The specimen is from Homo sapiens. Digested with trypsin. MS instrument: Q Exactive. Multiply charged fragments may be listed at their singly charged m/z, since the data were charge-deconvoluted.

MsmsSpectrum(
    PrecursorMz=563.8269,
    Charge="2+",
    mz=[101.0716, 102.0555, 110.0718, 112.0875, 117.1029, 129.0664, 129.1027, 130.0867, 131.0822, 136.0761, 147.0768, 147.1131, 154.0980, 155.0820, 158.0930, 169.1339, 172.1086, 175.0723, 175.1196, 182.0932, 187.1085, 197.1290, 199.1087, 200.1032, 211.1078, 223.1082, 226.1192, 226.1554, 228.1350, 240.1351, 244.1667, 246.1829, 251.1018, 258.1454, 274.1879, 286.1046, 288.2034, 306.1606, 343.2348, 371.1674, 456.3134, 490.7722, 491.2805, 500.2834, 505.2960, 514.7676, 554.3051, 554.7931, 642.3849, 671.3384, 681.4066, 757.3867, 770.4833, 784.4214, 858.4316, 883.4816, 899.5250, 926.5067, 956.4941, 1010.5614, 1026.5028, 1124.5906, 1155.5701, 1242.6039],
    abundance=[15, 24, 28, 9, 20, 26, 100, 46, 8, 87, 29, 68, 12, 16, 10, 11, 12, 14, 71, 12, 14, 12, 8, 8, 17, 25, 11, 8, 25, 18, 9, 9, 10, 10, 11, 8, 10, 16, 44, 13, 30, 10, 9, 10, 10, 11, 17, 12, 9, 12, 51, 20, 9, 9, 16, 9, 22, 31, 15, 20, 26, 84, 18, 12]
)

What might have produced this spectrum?
VQEKADIPVK (prob. 99%)

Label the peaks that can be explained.
y1-H2O (129.1027), y1 (147.1131), y1-NH3 (130.0867), y3 (343.2348), b2 (228.1350), imm E (102.0555), y8 (899.5250), y9-NH3 (1010.5614), b2-NH3 (211.1078), imm Q (101.0716), b6 (671.3384), b9 2+ (490.7722), y6 (642.3849), y7 (770.4833), y2 (246.1829), b7 (784.4214)

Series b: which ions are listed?
b2, b6, b7 and b9.

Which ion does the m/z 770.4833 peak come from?
The m/z 770.4833 peak is y7, meaning the last 7 residues (KADIPVK), charge 1+.